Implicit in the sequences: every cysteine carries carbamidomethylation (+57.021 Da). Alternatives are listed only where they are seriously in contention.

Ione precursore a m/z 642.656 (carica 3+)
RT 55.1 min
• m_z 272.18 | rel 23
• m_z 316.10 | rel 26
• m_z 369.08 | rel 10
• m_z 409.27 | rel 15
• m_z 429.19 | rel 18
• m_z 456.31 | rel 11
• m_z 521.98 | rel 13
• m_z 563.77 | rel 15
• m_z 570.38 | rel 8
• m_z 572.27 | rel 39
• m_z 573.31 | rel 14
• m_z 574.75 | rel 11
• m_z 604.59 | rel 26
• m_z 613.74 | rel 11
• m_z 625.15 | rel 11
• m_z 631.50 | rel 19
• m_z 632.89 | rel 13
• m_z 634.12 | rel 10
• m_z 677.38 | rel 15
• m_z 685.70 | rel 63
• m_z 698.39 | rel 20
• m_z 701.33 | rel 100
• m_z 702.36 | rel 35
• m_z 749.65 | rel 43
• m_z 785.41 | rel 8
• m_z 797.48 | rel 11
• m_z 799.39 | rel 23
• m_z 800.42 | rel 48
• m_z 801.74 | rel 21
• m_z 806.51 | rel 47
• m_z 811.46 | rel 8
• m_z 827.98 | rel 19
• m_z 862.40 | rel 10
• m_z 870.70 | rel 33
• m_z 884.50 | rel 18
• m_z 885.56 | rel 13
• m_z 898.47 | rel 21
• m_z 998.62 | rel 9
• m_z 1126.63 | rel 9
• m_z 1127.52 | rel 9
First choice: DAEIKPMVNQVEYHPR, 0.99
Share of listed intensity explained: 68%
Cleavages seen: 12 of 15
Protein match: Diketogulonate reductase-like aldo/keto reductase (HNR31_000002, A0A7W0BX61)
Protein positions: 159-174
Residues whose order the peaks leave open: D1-A2, P6-M7, P15-R16
Interpreted peaks:
• m_z 272.18 | rel 23 | annotation y_2
• m_z 316.10 | rel 26 | annotation b_3
• m_z 369.08 | rel 10 | annotation ?
• m_z 409.27 | rel 15 | annotation y_3
• m_z 429.19 | rel 18 | annotation b_4
• m_z 456.31 | rel 11 | annotation ?
• m_z 521.98 | rel 13 | annotation y_8(2+)
• m_z 563.77 | rel 15 | annotation b_10(2+)
• m_z 570.38 | rel 8 | annotation ?
• m_z 572.27 | rel 39 | annotation y_4
• m_z 573.31 | rel 14 | annotation y_4 isotope
• m_z 574.75 | rel 11 | annotation ?
• m_z 604.59 | rel 26 | annotation y_15(3+) or b_11-H2O(2+)
• m_z 613.74 | rel 11 | annotation b_11(2+)
• m_z 625.15 | rel 11 | annotation ?
• m_z 631.50 | rel 19 | annotation ?
• m_z 632.89 | rel 13 | annotation ?
• m_z 634.12 | rel 10 | annotation ?
• m_z 677.38 | rel 15 | annotation ?
• m_z 685.70 | rel 63 | annotation y_11(2+)
• m_z 698.39 | rel 20 | annotation ?
• m_z 701.33 | rel 100 | annotation y_5
• m_z 702.36 | rel 35 | annotation y_5 isotope
• m_z 749.65 | rel 43 | annotation y_12(2+)
• m_z 785.41 | rel 8 | annotation b_7
• m_z 797.48 | rel 11 | annotation ?
• m_z 799.39 | rel 23 | annotation ?
• m_z 800.42 | rel 48 | annotation y_6
• m_z 801.74 | rel 21 | annotation ?
• m_z 806.51 | rel 47 | annotation ?
• m_z 811.46 | rel 8 | annotation ?
• m_z 827.98 | rel 19 | annotation b_14(2+)
• m_z 862.40 | rel 10 | annotation ?
• m_z 870.70 | rel 33 | annotation y_14(2+)
• m_z 884.50 | rel 18 | annotation b_8
• m_z 885.56 | rel 13 | annotation b_8 isotope
• m_z 898.47 | rel 21 | annotation ?
• m_z 998.62 | rel 9 | annotation b_9
• m_z 1126.63 | rel 9 | annotation b_10
• m_z 1127.52 | rel 9 | annotation ?

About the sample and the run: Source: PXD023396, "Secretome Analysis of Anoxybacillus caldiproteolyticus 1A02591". In terms of species, the sample is from Thermaerobacillus caldiproteolyticus. Sample conditions: strain: 1A02591; material: culture supernatant (secretome); medium: casein medium (0.3% casein, 0.2% yeast extract, artificial seawater, pH 7.5); time: 12 h growth at 55°C; extract: TCA/acetone precipitated proteins, trypsin digest; genome: JAEILW000000000. Protein cleavage by trypsin. The mass spectrometer used was LTQ Orbitrap Elite, with CID as the fragmentation method. Low-resolution MS/MS; allow 0.5 m/z on fragment masses.